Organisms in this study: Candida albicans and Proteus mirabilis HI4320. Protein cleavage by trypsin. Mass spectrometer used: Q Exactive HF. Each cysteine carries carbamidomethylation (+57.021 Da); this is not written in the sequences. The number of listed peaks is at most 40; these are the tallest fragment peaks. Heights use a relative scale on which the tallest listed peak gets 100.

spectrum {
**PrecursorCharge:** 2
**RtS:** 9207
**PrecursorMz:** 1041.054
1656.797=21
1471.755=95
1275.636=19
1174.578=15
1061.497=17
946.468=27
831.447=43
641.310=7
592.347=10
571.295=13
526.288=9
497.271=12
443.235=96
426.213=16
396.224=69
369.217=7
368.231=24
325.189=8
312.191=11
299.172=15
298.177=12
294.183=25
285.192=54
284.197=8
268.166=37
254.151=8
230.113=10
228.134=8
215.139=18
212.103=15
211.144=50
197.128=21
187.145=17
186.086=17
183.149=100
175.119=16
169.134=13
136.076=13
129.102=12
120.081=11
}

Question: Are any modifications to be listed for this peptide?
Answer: No.

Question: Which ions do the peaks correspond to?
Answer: {"175.12": "y1+", "443.24": "y4+", "571.30": "y5+", "831.45": "y7+", "946.47": "y8+", "1061.50": "y9+", "1174.58": "y10+", "1275.64": "y11+", "1471.76": "y13+", "215.14": "b2+", "312.19": "b3+", "426.21": "y4-NH3+", "197.13": "b2-H2O+", "294.18": "b3-H2O+", "592.35": "b6-H2O+", "187.15": "a2+", "284.20": "a3+", "183.15": "int PI-CO", "186.09": "int GQ", "211.14": "int PI", "268.17": "int PIG", "298.18": "int PVT", "299.17": "int IGQ", "325.19": "int QPV", "396.22": "int PIGQ", "526.29": "int PVTLD", "641.31": "int PVTLDD", "120.08": "imm. F"}

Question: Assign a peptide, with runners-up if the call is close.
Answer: ITPIGQPVTLDDFLQPGNR
Conf.: 0.99

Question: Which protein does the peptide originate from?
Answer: Fructose-1,6-bisphosphatase class 1 (fbp, B4F298, Proteus mirabilis), residues 136 to 154.